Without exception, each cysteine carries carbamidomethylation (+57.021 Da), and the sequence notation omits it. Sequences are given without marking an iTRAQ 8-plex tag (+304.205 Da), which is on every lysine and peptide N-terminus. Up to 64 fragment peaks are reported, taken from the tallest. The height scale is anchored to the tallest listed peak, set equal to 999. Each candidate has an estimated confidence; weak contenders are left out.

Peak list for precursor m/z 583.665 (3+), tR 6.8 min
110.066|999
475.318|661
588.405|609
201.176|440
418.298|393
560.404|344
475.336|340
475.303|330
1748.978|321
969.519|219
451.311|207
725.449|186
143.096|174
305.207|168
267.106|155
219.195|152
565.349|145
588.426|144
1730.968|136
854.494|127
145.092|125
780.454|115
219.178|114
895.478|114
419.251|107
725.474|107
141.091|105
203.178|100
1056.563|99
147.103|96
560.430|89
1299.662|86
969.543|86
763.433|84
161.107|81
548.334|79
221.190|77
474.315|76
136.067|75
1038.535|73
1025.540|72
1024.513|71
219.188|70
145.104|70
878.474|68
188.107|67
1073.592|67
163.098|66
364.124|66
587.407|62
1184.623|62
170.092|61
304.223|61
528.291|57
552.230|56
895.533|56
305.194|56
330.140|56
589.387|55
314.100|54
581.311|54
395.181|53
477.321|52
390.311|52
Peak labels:
451.311,y1
780.454,y4
895.478,y5
1024.513,y6
418.298,b1
475.318,b2
588.405,b3
725.449,b4
854.494,b5
969.519,b6
1056.563,b7
1184.623,b8
548.334,y2-NH3
763.433,y4-NH3
1038.535,b7-H2O
560.404,a3
1748.978,prec
330.140,internal-SQN
Candidates:
- LGIHEDSQNK (99%)
Modifications: only the fixed ones | Elemental formula: C61[13C]14H125N21[15N]2O24 | Bonds covered: 9 of 9 | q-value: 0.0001 | Neutral mass: 1747.973 Da

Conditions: Organism: Arachis hypogaea. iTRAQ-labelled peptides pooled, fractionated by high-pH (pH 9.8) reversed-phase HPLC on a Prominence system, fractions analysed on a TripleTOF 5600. The sample: run type: fraction series; material: shell; extract: high-pH reversed-phase peptide fraction; itraq channels: mixed treatment conditions. Digestion was done with trypsin. Mass spectrometer: TripleTOF 5600.